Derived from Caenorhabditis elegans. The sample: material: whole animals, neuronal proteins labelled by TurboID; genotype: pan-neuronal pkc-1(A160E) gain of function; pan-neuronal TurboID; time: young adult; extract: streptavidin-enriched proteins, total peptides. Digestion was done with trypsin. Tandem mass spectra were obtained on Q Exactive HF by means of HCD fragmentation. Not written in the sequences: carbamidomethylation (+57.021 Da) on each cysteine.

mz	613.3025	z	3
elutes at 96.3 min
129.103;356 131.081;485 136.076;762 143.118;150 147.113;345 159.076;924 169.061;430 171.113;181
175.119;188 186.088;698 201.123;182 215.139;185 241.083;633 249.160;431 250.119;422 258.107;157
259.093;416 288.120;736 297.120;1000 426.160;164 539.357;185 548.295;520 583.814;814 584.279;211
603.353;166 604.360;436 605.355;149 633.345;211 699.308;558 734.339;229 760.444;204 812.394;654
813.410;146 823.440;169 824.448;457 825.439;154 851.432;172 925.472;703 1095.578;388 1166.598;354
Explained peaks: {"y1": 147.113, "y5": 584.279, "y6": 699.308, "y7": 812.394, "y8": 925.472, "y10": 1095.578, "y10++": 548.295, "y11++": 583.814, "y12++": 633.345, "y1-H2O": 129.103, "b2-H2O": 169.061, "b3-H2O": 297.120, "b4-H2O": 426.160, "a2": 159.076, "internal VA-CO": 143.118, "internal VA": 171.113, "internal GQ": 186.088, "internal EE-H2O": 241.083, "internal QE": 258.107, "internal EE": 259.093}
Call: EGQEEVAGILLDHNADK [99%]
Chemical formula: C77H124N22O30 | Backbone bonds with an ion: 8 of 16 | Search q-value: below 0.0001 | Taxon: Caenorhabditis elegans | Measured neutral mass: 1836.886 Da